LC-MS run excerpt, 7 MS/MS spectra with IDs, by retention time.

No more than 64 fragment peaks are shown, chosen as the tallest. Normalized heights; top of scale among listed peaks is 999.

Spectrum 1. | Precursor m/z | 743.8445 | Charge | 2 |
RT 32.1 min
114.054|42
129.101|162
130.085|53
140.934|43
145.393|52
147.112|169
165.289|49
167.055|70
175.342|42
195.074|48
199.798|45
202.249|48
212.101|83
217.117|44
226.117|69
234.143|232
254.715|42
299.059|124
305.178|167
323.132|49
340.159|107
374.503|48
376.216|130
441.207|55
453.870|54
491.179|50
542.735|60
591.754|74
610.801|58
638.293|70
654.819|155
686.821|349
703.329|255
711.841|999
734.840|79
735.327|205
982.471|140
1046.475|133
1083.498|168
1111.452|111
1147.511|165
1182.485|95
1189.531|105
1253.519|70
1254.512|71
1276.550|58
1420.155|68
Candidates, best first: {"NPQTGETM[Oxidation]TIAASK + a sodium ion in place of a proton (+21.982 Da) (site open)": 0.90}
Peak annotations:
114.054|42 = ?
129.101|162 = y1-H2O+
130.085|53 = y1-NH3+
140.934|43 = ?
145.393|52 = ?
147.112|169 = y1+
165.289|49 = ?
167.055|70 = ?
175.342|42 = ?
195.074|48 = b2-NH3+
199.798|45 = ?
202.249|48 = ?
212.101|83 = b2+
217.117|44 = y2-NH3+
226.117|69 = PQ internal
234.143|232 = y2+
254.715|42 = ?
299.059|124 = ?
305.178|167 = y3+
323.132|49 = b3-NH3+
340.159|107 = b3+
374.503|48 = ?
376.216|130 = y4+
441.207|55 = b4+
453.870|54 = ?
491.179|50 = ?
542.735|60 = ?
591.754|74 = ?
610.801|58 = ?
638.293|70 = y12++
654.819|155 = y13-CH4SO++
686.821|349 = y13++
703.329|255 = ?
711.841|999 = precursor-CH4SO++
734.840|79 = precursor-H2O++
735.327|205 = precursor-NH3++
982.471|140 = y10-CH4SO+
1046.475|133 = y10+
1083.498|168 = ?
1111.452|111 = b10+
1147.511|165 = y11+
1182.485|95 = b11+
1189.531|105 = b12-CH4SO+
1253.519|70 = b12+
1254.512|71 = b12+ M+1
1276.550|58 = ?
1420.155|68 = ?

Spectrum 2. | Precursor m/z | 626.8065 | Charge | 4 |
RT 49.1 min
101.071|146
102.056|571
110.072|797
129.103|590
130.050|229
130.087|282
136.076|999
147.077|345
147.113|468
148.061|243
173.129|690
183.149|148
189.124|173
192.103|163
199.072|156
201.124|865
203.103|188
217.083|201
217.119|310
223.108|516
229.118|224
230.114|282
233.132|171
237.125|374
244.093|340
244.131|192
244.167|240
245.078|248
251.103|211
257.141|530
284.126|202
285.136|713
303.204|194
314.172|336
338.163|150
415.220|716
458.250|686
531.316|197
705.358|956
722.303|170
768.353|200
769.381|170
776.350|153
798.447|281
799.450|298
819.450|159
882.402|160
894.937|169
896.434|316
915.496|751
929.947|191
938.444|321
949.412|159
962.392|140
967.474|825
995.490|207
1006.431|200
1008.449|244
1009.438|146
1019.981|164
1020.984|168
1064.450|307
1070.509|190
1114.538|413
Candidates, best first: {"ISYTYSEVDKDTGEPISDNNKK selected as M+1": 0.90}
Modifications: none
Peak annotations:
101.071|146 = ?
102.056|571 = immonium E
110.072|797 = ?
129.103|590 = y1-H2O+
130.050|229 = ?
130.087|282 = y1-NH3+
136.076|999 = immonium Y
147.077|345 = ?
147.113|468 = y1+
148.061|243 = ?
173.129|690 = a2+
183.149|148 = ?
189.124|173 = ?
192.103|163 = ?
199.072|156 = ?
201.124|865 = b2+
203.103|188 = ?
217.083|201 = ?
217.119|310 = ?
223.108|516 = ?
229.118|224 = ?
230.114|282 = ?
233.132|171 = ?
237.125|374 = ?
244.093|340 = ?
244.131|192 = ?
244.167|240 = ?
245.078|248 = ?
251.103|211 = ?
257.141|530 = ?
284.126|202 = GEP internal
285.136|713 = ?
303.204|194 = ?
314.172|336 = ?
338.163|150 = ?
415.220|716 = ?
458.250|686 = y8++
531.316|197 = ?
705.358|956 = y6+
722.303|170 = ?
768.353|200 = y20+++
769.381|170 = ?
776.350|153 = ?
798.447|281 = ?
799.450|298 = ?
819.450|159 = ?
882.402|160 = ?
894.937|169 = y16++
896.434|316 = ?
915.496|751 = y8+
929.947|191 = y17-NH3++
938.444|321 = y17++
949.412|159 = ?
962.392|140 = ?
967.474|825 = ?
995.490|207 = ?
1006.431|200 = ?
1008.449|244 = ?
1009.438|146 = ?
1019.981|164 = y18++
1020.984|168 = ?
1064.450|307 = ?
1070.509|190 = y19++
1114.538|413 = ?

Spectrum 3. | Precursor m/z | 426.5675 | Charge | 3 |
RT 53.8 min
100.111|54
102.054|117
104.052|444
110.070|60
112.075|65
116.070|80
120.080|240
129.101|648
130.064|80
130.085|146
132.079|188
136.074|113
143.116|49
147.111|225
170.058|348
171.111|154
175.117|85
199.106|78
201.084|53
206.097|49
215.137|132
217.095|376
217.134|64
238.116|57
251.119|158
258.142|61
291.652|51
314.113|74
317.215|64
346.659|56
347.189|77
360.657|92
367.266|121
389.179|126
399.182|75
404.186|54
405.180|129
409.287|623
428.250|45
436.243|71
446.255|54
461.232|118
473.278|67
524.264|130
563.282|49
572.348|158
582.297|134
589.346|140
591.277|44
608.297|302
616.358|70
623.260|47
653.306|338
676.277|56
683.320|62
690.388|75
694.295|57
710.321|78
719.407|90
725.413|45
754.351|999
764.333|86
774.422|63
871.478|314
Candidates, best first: {"MFKPSAGLQ[Deamidated]GIK": 0.85}
Modifications: deamidation on Q9
Peak annotations:
100.111|54 = ?
102.054|117 = ?
104.052|444 = immonium M
110.070|60 = ?
112.075|65 = ?
116.070|80 = ?
120.080|240 = immonium F
129.101|648 = y1-H2O+
130.064|80 = ?
130.085|146 = y1-NH3+
132.079|188 = ?
136.074|113 = ?
143.116|49 = ?
147.111|225 = y1+
170.058|348 = ?
171.111|154 = ?
175.117|85 = ?
199.106|78 = ?
201.084|53 = ?
206.097|49 = ?
215.137|132 = ?
217.095|376 = ?
217.134|64 = ?
238.116|57 = ?
251.119|158 = a2+
258.142|61 = ?
291.652|51 = ?
314.113|74 = ?
317.215|64 = y3+
346.659|56 = ?
347.189|77 = ?
360.657|92 = ?
367.266|121 = ?
389.179|126 = ?
399.182|75 = ?
404.186|54 = ?
405.180|129 = ?
409.287|623 = ?
428.250|45 = ?
436.243|71 = y9++
446.255|54 = y4+
461.232|118 = ?
473.278|67 = ?
524.264|130 = ?
563.282|49 = ?
572.348|158 = ?
582.297|134 = ?
589.346|140 = ?
591.277|44 = ?
608.297|302 = ?
616.358|70 = y6+
623.260|47 = ?
653.306|338 = ?
676.277|56 = ?
683.320|62 = ?
690.388|75 = ?
694.295|57 = ?
710.321|78 = ?
719.407|90 = ?
725.413|45 = ?
754.351|999 = ?
764.333|86 = ?
774.422|63 = y8+
871.478|314 = y9+

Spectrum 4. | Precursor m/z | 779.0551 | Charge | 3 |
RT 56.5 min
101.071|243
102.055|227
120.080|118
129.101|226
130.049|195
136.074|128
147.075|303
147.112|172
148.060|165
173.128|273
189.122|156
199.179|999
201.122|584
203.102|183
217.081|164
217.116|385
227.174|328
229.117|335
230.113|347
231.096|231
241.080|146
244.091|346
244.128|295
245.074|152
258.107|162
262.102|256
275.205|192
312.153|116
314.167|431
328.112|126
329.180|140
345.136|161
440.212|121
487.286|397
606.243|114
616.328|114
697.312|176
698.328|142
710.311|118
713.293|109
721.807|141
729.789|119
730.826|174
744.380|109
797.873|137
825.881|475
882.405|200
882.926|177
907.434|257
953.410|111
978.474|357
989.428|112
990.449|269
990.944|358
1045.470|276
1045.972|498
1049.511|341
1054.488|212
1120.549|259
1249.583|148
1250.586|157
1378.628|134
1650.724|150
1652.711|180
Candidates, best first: {"IIQDTIGSQEEAAAYQEPDKK selected as M+1": 0.99}
Modifications: none
Peak annotations:
101.071|243 = immonium Q
102.055|227 = immonium E
120.080|118 = ?
129.101|226 = y1-H2O+
130.049|195 = ?
136.074|128 = immonium Y
147.075|303 = ?
147.112|172 = y1+
148.060|165 = ?
173.128|273 = ?
189.122|156 = ?
199.179|999 = a2+
201.122|584 = ?
203.102|183 = ?
217.081|164 = ?
217.116|385 = ?
227.174|328 = b2+
229.117|335 = ?
230.113|347 = ?
231.096|231 = ?
241.080|146 = ?
244.091|346 = ?
244.128|295 = ?
245.074|152 = ?
258.107|162 = ?
262.102|256 = ?
275.205|192 = y2+
312.153|116 = ?
314.167|431 = ?
328.112|126 = ?
329.180|140 = ?
345.136|161 = QDT internal
440.212|121 = ?
487.286|397 = y4+
606.243|114 = ?
616.328|114 = y5+
697.312|176 = ?
698.328|142 = ?
710.311|118 = ?
713.293|109 = ?
721.807|141 = ?
729.789|119 = ?
730.826|174 = ?
744.380|109 = y6+
797.873|137 = ?
825.881|475 = y15++
882.405|200 = y16++
882.926|177 = ?
907.434|257 = y7+
953.410|111 = ?
978.474|357 = y8+
989.428|112 = ?
990.449|269 = y18++
990.944|358 = y18++ M+1
1045.470|276 = y19-H2O++
1045.972|498 = y19-NH3++
1049.511|341 = y9+
1054.488|212 = y19++
1120.549|259 = y10+
1249.583|148 = y11+
1250.586|157 = y11+ M+1
1378.628|134 = y12+
1650.724|150 = y15+
1652.711|180 = ?

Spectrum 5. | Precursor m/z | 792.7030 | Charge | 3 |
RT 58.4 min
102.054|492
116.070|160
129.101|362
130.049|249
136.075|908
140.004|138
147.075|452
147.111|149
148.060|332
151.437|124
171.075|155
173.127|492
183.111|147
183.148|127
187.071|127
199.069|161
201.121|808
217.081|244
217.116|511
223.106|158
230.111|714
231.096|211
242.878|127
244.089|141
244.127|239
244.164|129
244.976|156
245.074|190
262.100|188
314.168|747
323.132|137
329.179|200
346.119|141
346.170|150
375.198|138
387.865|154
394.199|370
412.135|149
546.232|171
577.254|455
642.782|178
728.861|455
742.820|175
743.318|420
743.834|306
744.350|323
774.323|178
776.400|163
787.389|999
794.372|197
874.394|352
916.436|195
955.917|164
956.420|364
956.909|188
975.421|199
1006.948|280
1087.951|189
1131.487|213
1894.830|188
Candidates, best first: {"ISYTYSEVDKDTGEPISDNNK selected as M+1": 0.90}
Modifications: none
Peak annotations:
102.054|492 = immonium E
116.070|160 = ?
129.101|362 = y1-H2O+
130.049|249 = ?
136.075|908 = immonium Y
140.004|138 = ?
147.075|452 = ?
147.111|149 = y1+
148.060|332 = ?
151.437|124 = ?
171.075|155 = ?
173.127|492 = a2+
183.111|147 = b2-H2O+
183.148|127 = ?
187.071|127 = ?
199.069|161 = ?
201.121|808 = b2+
217.081|244 = ?
217.116|511 = ?
223.106|158 = ?
230.111|714 = ?
231.096|211 = ?
242.878|127 = ?
244.089|141 = ?
244.127|239 = y2-NH3+
244.164|129 = ?
244.976|156 = ?
245.074|190 = ?
262.100|188 = ?
314.168|747 = ?
323.132|137 = ?
329.179|200 = ?
346.119|141 = ?
346.170|150 = b3-H2O+
375.198|138 = y3+
387.865|154 = ?
394.199|370 = y7++
412.135|149 = ?
546.232|171 = ?
577.254|455 = y5+
642.782|178 = b11-NH3++
728.861|455 = ?
742.820|175 = ?
743.318|420 = ?
743.834|306 = ?
744.350|323 = ?
774.323|178 = ?
776.400|163 = ?
787.389|999 = y7+
794.372|197 = ?
874.394|352 = y16++
916.436|195 = y8+
955.917|164 = y17++
956.420|364 = y9-NH3+
956.909|188 = ?
975.421|199 = ?
1006.948|280 = ?
1087.951|189 = ?
1131.487|213 = y20++
1894.830|188 = ?

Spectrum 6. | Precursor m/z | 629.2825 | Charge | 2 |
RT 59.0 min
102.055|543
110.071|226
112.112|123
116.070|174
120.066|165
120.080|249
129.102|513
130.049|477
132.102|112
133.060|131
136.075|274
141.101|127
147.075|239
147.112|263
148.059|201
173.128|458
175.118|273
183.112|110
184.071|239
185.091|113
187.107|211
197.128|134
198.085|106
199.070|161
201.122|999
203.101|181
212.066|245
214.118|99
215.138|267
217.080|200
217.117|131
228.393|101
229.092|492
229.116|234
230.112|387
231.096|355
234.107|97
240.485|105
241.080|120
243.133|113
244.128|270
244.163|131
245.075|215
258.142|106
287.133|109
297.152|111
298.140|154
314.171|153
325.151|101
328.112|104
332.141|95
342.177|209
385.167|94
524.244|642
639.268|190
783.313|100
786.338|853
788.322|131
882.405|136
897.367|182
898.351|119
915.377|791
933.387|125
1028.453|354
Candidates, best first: {"NNLEFDGYER selected as M+1": 0.99}
Modifications: none
Peak annotations:
102.055|543 = immonium E
110.071|226 = ?
112.112|123 = ?
116.070|174 = ?
120.066|165 = ?
120.080|249 = immonium F
129.102|513 = ?
130.049|477 = ?
132.102|112 = ?
133.060|131 = ?
136.075|274 = immonium Y
141.101|127 = ?
147.075|239 = ?
147.112|263 = ?
148.059|201 = ?
173.128|458 = ?
175.118|273 = y1+
183.112|110 = ?
184.071|239 = ?
185.091|113 = ?
187.107|211 = ?
197.128|134 = ?
198.085|106 = ?
199.070|161 = ?
201.122|999 = ?
203.101|181 = ?
212.066|245 = b2-NH3+
214.118|99 = ?
215.138|267 = ?
217.080|200 = ?
217.117|131 = ?
228.393|101 = ?
229.092|492 = b2+
229.116|234 = ?
230.112|387 = ?
231.096|355 = ?
234.107|97 = ?
240.485|105 = ?
241.080|120 = ?
243.133|113 = ?
244.128|270 = ?
244.163|131 = ?
245.075|215 = ?
258.142|106 = ?
287.133|109 = y2-NH3+
297.152|111 = ?
298.140|154 = ?
314.171|153 = ?
325.151|101 = b3-NH3+
328.112|104 = ?
332.141|95 = ?
342.177|209 = b3+
385.167|94 = ?
524.244|642 = y4+
639.268|190 = y5+
783.313|100 = ?
786.338|853 = y6+
788.322|131 = ?
882.405|136 = ?
897.367|182 = y7-H2O+
898.351|119 = y7-NH3+
915.377|791 = y7+
933.387|125 = ?
1028.453|354 = y8+

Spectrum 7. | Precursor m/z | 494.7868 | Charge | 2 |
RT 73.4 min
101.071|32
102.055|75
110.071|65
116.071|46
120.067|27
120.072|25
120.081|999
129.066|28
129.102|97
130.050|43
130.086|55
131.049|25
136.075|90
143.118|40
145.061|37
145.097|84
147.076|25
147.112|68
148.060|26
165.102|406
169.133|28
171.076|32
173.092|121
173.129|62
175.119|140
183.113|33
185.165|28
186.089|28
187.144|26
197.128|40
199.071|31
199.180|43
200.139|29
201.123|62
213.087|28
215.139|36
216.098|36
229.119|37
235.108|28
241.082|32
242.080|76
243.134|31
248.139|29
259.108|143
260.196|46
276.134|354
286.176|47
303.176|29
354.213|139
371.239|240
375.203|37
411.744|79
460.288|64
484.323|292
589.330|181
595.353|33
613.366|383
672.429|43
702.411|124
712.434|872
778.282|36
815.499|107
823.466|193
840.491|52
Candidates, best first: {"FQVEIPVR selected as M+1": 0.99}
Modifications: none
Peak annotations:
101.071|32 = immonium Q
102.055|75 = immonium E
110.071|65 = ?
116.071|46 = ?
120.067|27 = ?
120.072|25 = ?
120.081|999 = immonium F
129.066|28 = ?
129.102|97 = ?
130.050|43 = ?
130.086|55 = ?
131.049|25 = ?
136.075|90 = ?
143.118|40 = ?
145.061|37 = ?
145.097|84 = ?
147.076|25 = ?
147.112|68 = ?
148.060|26 = ?
165.102|406 = ?
169.133|28 = PV-CO internal
171.076|32 = ?
173.092|121 = ?
173.129|62 = ?
175.119|140 = y1+
183.113|33 = ?
185.165|28 = ?
186.089|28 = ?
187.144|26 = ?
197.128|40 = PV internal
199.071|31 = ?
199.180|43 = ?
200.139|29 = ?
201.123|62 = VE-CO internal
213.087|28 = ?
215.139|36 = EI-CO internal
216.098|36 = ?
229.119|37 = VE internal
235.108|28 = ?
241.082|32 = ?
242.080|76 = ?
243.134|31 = EI internal
248.139|29 = a2+
259.108|143 = b2-NH3+
260.196|46 = ?
276.134|354 = b2+
286.176|47 = ?
303.176|29 = ?
354.213|139 = y3-NH3+
371.239|240 = y3+
375.203|37 = b3+
411.744|79 = y7-H2O++
460.288|64 = ?
484.323|292 = y4+
589.330|181 = ?
595.353|33 = y5-H2O+
613.366|383 = y5+
672.429|43 = ?
702.411|124 = ?
712.434|872 = y6+
778.282|36 = ?
815.499|107 = ?
823.466|193 = y7-NH3+
840.491|52 = y7+

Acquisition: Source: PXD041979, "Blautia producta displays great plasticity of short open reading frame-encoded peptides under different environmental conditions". Organism of origin: Blautia producta ATCC 27340 = DSM 2950. These conditions combined YCFA or BHI medium, different pH values and supplements (yeast extract, short-chain fatty acids or LPS). Full proteomes and low-molecular-weight fractions (after acidic or basic depletion of large proteins) were analysed by bottom-up proteomics, and two conditions were also analysed by top-down proteomics. Experimental condition: strain: DSM 2950; genome: CP039126; material: cells; time: exponential phase; medium: YCFA; extract: low-molecular-weight fraction, basic depletion (ACN/TEAB). The proteins had been digested by trypsin. How were the ions fragmented? By HCD.